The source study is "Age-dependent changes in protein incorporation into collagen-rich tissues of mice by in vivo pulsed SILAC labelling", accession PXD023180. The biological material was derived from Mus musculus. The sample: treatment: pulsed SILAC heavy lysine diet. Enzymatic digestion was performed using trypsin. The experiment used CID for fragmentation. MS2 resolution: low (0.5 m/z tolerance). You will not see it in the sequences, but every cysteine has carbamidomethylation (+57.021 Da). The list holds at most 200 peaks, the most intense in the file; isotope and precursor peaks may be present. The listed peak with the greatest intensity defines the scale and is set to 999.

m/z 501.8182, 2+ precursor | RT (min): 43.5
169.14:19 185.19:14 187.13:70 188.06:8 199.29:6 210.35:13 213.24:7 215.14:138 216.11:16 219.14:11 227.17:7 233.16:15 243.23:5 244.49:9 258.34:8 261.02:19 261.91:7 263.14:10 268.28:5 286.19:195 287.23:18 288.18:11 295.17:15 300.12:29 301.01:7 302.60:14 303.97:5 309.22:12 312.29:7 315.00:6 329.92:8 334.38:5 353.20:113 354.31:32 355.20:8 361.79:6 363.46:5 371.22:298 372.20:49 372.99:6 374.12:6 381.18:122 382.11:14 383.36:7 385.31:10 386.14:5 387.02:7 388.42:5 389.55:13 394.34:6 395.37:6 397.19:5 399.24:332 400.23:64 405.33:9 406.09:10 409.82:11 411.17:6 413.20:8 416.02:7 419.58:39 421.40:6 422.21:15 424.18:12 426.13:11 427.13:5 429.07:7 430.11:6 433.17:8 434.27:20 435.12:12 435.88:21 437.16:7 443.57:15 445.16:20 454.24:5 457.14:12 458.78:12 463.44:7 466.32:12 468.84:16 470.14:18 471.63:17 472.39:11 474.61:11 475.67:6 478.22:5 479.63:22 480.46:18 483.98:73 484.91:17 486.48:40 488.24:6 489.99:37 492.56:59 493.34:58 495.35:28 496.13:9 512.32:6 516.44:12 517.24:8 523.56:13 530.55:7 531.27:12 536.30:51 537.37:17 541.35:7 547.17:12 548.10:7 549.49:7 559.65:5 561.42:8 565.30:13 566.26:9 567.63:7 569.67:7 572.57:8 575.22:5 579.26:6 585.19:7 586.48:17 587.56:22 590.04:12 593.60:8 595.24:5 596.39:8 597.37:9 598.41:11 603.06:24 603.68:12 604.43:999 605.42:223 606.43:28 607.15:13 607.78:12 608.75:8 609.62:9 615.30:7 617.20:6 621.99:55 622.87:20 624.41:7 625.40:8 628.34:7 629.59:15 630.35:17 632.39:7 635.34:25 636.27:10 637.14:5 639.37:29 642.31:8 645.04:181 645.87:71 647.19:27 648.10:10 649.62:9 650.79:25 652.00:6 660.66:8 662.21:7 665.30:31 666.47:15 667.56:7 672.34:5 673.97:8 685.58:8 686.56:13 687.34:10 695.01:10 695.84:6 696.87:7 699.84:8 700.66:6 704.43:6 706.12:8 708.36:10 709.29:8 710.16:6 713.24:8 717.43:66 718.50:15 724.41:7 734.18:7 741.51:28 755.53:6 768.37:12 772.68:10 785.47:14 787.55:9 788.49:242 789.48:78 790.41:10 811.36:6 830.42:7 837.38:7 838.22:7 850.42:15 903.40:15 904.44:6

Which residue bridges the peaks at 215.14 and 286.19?
The difference is 71.05, which corresponds to alanine (A), residue mass 71.04.

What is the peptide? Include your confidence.
VDAIPIVAAK[Label:13C(6)], probability 0.99

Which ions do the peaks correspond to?
187.13 = a2; 215.14 = b2; 286.19 = b3; 371.22 = a4; 381.18 = b4-18; 382.11 = b4-18 M+1; 399.24 = b4; 400.23 = b4 M+1; 604.43 = y6; 605.42 = y6 M+1; 717.43 = y7; 718.50 = y7 M+1; 788.49 = y8; 789.48 = y8 M+1

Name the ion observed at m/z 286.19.
The signal at m/z 286.19 is annotated b3: the first 3 residues (VDA), charge 1+.

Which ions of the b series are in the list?
b2, b3 and b4.

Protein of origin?
Nebulin (Neb, A0A571BF58), residues 3255 to 3264.